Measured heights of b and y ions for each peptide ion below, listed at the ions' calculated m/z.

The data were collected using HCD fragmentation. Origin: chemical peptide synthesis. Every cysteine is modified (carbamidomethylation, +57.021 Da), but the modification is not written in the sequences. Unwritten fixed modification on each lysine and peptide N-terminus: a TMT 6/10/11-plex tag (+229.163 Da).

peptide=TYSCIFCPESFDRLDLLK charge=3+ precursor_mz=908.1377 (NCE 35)
331.218 57 b(1)
376.276 87 y(1)
489.360 35 y(2)
493.832 100 y(6)++
494.281 21 b(2)
551.345 5 y(7)++
581.313 23 b(3)
602.444 90 y(3)
624.879 3 y(8)++
668.395 48 y(9)++
717.471 30 y(4)
741.344 67 b(4)
781.443 28 y(11)++
830.555 33 y(5)
854.428 59 b(5)
861.458 24 y(12)++
934.993 27 y(13)++
946.929 12 b(13)++
986.656 15 y(6)
991.535 12 y(14)++
1001.496 58 b(6)
1060.985 62 b(15)++
1071.550 23 y(15)++
1115.066 22 y(16)++
1117.527 13 b(16)++
1161.527 47 b(7)
1174.069 12 b(17)++
1196.598 28 y(17)++
1335.783 8 y(9)
1387.622 19 b(9)
1561.879 26 y(11)
1721.909 10 y(12)
1736.750 13 b(12)
1868.978 8 y(13)

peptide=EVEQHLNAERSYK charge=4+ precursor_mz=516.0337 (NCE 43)
359.213 72 b(1)
376.276 36 y(1)
391.740 17 y(4)++
426.724 16 b(5)++
449.584 6 y(9)+++
456.261 4 y(5)++
458.281 68 b(2)
483.266 4 b(6)++
491.780 18 y(6)++
539.339 18 y(2)
540.288 17 b(7)++
548.801 75 y(7)++
575.806 3 b(8)++
587.324 100 b(3)
605.343 78 y(8)++
626.371 27 y(3)
673.873 16 y(9)++
715.382 66 b(4)
737.902 3 y(10)++
802.423 2 y(11)++
851.957 1 y(12)++
852.441 8 b(5)
965.525 3 b(6)
1079.568 2 b(7)

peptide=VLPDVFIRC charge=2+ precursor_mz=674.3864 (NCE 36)
329.239 82 b(1)
335.150 6 y(2)
442.323 53 b(2)
448.234 6 y(3)
585.366 17 b(8)++
595.302 9 y(4)
654.402 82 b(4)
694.370 100 y(5)
753.471 45 b(5)
900.539 45 b(6)
906.450 83 y(7)
1013.623 12 b(7)
1019.534 64 y(8)

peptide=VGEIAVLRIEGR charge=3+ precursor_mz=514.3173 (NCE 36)
175.119 35 y(1)
232.140 92 y(2)
315.688 4 y(5)++
329.239 16 b(1)
361.183 19 y(3)
372.230 6 y(6)++
386.260 8 b(2)
421.764 4 y(7)++
457.283 5 y(8)++
474.267 44 y(4)
515.303 100 b(3)
534.342 31 b(8)++
590.884 8 b(9)++
606.857 55 y(11)++
628.387 71 b(4)
655.406 69 b(10)++
683.916 39 b(11)++
699.424 98 b(5)
798.492 45 b(6)
911.576 6 b(7)
913.558 5 y(8)
1155.684 8 y(10)
1212.706 4 y(11)

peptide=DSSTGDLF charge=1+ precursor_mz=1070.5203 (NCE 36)
345.197 35 b(1)
432.229 21 b(2)
519.261 21 b(3)
620.309 11 b(4)
677.330 10 b(5)
792.357 100 b(6)
905.441 7 b(7)

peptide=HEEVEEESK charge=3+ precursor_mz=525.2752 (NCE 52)
184.118 17 b(1)++
248.639 21 b(2)++
313.161 37 b(3)++
362.695 3 b(4)++
367.229 100 b(1)
376.276 39 y(1)
463.308 44 y(2)
496.272 69 b(2)
592.350 14 y(3)
625.314 75 b(3)
721.393 9 y(4)
724.383 10 b(4)
850.436 3 y(5)

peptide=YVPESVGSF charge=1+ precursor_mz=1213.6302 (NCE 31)
166.086 1 y(1)
253.118 1 y(2)
310.140 2 y(3)
393.234 79 b(1)
409.208 1 y(4)
492.302 100 b(2)
496.240 2 y(5)
589.355 2 b(3)
718.397 20 b(4)
722.336 21 y(7)
805.429 26 b(5)
821.404 4 y(8)
904.498 13 b(6)
961.519 8 b(7)
1048.551 7 b(8)

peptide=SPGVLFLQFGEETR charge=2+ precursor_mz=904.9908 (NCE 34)
175.119 13 y(1)
276.167 35 y(2)
317.202 100 b(1)
405.209 10 y(3)
471.276 7 b(3)
534.252 1 y(4)
570.345 20 b(4)
591.273 7 y(5)
683.429 18 b(5)
738.342 8 y(6)
746.893 11 y(13)++
830.497 14 b(6)
866.400 9 y(7)
943.581 9 b(7)
979.484 8 y(8)
1071.640 7 b(8)
1126.553 10 y(9)
1218.708 2 b(9)
1239.637 8 y(10)
1395.727 2 y(12)
1492.779 14 y(13)
1533.815 1 b(12)

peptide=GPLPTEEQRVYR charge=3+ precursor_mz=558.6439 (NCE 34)
175.119 50 y(1)
287.192 20 b(1)
338.182 10 y(2)
361.209 90 y(5)++
425.730 40 y(6)++
437.251 10 y(3)
497.328 100 b(3)
589.302 20 y(9)++
619.341 20 b(9)++
668.875 20 b(10)++
694.370 30 y(11)++
750.406 50 b(11)++
824.472 20 b(6)
953.514 20 b(7)

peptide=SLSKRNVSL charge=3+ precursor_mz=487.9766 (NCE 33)
132.102 60 y(1)
219.134 100 y(2)
317.202 20 b(1)
318.202 6 y(3)
430.286 31 b(2)
432.245 11 y(4)
437.792 74 b(4)++
473.306 29 y(6)++
515.842 26 b(5)++
516.822 20 y(7)++
517.318 20 b(3)
573.364 40 y(8)++
588.346 11 y(5)

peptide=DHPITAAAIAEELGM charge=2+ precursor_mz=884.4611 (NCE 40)
150.058 5 y(1)
207.080 5 y(2)
320.164 1 y(3)
345.197 11 b(1)
468.261 100 b(7)++
482.256 39 b(2)
503.780 62 b(8)++
560.322 4 b(9)++
579.309 5 b(3)
595.840 2 b(10)++
692.393 14 b(4)
793.441 5 b(5)
864.478 7 b(6)
935.515 12 b(7)
1006.552 15 b(8)
1119.636 3 b(9)
1190.673 2 b(10)